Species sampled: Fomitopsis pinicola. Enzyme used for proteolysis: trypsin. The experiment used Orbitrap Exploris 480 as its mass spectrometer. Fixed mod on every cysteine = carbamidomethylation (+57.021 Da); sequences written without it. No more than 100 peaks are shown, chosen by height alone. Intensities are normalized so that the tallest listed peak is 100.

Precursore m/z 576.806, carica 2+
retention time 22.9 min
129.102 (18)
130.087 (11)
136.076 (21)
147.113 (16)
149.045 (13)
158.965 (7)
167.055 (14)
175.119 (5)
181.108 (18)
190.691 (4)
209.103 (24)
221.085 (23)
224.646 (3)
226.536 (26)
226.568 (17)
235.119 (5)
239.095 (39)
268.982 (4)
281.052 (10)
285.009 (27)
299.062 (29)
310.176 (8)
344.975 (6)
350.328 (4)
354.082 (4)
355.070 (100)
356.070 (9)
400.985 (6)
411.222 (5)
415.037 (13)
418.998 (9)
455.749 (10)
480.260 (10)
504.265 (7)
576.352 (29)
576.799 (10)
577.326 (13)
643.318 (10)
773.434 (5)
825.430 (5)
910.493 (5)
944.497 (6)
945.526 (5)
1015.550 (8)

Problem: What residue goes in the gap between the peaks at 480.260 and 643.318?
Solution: Observed 163.058, residue mass 163.063, matched to tyrosine (Y).

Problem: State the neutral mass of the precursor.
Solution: Taking the proton mass 1.00728 off the m/z and then multiplying by 2 gives 1151.597 Da.

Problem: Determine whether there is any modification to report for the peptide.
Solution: No modifications to list.

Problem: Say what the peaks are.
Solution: 209.10 (b2+), 136.08 (imm Y), 129.10 (y1-H2O+), 181.11 (a2+), 147.11 (y1+), 130.09 (y1-NH3+), 643.32 (b6+), 480.26 (b5+), 1015.55 (y9+), 310.18 (y2+), 944.50 (y8+), 411.22 (y3+), 825.43 (b8-H2O+)

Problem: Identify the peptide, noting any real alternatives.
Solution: {"HAGTIYVTYK": "99%"}

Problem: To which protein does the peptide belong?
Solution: Dolichyl-diphosphooligosaccharide--protein glycosyltransferase subunit 1 (DAEQUDRAFT_186186, A0A165U1T5, Daedalea quercina), residues 453 to 462; it is shared, with other genes numbering 1.

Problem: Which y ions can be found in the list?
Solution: y1, y2, y3, y8 and y9.